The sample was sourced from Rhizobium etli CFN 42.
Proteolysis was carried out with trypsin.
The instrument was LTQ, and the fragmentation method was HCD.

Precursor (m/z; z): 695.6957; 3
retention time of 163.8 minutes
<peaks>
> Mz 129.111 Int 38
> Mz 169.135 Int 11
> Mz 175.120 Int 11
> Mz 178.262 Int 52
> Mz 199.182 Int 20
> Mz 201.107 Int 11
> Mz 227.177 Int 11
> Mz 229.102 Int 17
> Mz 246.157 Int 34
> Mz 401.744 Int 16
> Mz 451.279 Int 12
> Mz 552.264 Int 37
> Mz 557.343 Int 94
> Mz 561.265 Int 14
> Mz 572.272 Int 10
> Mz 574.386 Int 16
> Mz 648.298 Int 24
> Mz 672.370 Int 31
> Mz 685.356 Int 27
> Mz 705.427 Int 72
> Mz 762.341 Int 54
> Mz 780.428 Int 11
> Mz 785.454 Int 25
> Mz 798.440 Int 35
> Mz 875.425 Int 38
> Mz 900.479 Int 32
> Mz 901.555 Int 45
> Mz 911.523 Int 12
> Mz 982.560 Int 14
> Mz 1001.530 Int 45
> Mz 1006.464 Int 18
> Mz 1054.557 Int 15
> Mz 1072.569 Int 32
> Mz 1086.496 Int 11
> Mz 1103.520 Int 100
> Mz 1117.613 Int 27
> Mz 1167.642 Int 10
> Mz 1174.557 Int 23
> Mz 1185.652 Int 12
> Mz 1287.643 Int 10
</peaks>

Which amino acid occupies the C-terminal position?
R = arginine.

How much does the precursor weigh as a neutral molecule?
It is 2084.065 Da, since (m/z − 1.00728) × 3 gives that value.

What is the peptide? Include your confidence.
LLDAGASGIIAPMINSAEDAR
How sure: confident, 99%
Other possibilities: none found

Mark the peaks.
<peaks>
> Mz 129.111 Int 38 unknown
> Mz 169.135 Int 11 unknown
> Mz 175.120 Int 11 y1
> Mz 178.262 Int 52 unknown
> Mz 199.182 Int 20 a2
> Mz 201.107 Int 11 internal PM-CO
> Mz 227.177 Int 11 b2
> Mz 229.102 Int 17 internal PM
> Mz 246.157 Int 34 y2
> Mz 401.744 Int 16 unknown
> Mz 451.279 Int 12 unknown
> Mz 552.264 Int 37 y10^2
> Mz 557.343 Int 94 unknown
> Mz 561.265 Int 14 y5
> Mz 572.272 Int 10 unknown
> Mz 574.386 Int 16 unknown
> Mz 648.298 Int 24 y6
> Mz 672.370 Int 31 unknown
> Mz 685.356 Int 27 b8
> Mz 705.427 Int 72 unknown
> Mz 762.341 Int 54 y7
> Mz 780.428 Int 11 b9-H2O
> Mz 785.454 Int 25 unknown
> Mz 798.440 Int 35 b9
> Mz 875.425 Int 38 y8
> Mz 900.479 Int 32 unknown
> Mz 901.555 Int 45 unknown
> Mz 911.523 Int 12 b10
> Mz 982.560 Int 14 b11
> Mz 1001.530 Int 45 unknown
> Mz 1006.464 Int 18 y9
> Mz 1054.557 Int 15 unknown
> Mz 1072.569 Int 32 unknown
> Mz 1086.496 Int 11 y10-NH3
> Mz 1103.520 Int 100 y10
> Mz 1117.613 Int 27 unknown
> Mz 1167.642 Int 10 unknown
> Mz 1174.557 Int 23 y11
> Mz 1185.652 Int 12 unknown
> Mz 1287.643 Int 10 y12
</peaks>

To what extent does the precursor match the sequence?
m/z calculated: 695.6930. Resulting error: +3.9 ppm.

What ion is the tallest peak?
m/z 1103.520, ion y10, the last 10 residues (PMINSAEDAR), charge 1+.

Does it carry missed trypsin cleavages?
It has none.

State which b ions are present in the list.
b2, b8, b9, b10 and b11.